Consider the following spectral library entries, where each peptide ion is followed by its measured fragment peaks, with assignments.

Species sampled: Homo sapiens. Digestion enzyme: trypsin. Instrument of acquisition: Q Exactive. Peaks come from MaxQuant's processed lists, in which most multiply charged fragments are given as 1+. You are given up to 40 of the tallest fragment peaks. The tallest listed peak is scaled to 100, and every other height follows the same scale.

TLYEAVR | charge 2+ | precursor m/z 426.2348
142.122;1% / 143.117;4% / 158.092;1% y1-NH3 / 175.119;9% y1 / 187.144;63% a2 / 215.139;10% b2 / 249.158;1% / 257.161;3% y2-NH3
265.118;3% int YE-CO / 293.114;4% int YE / 328.198;3% y3-NH3 / 345.224;13% y3 / 364.151;5% int YEA / 474.267;20% y4 / 620.300;1% y5-NH3 / 637.330;100% y5
750.411;5% y6
Chance of being right: 0.99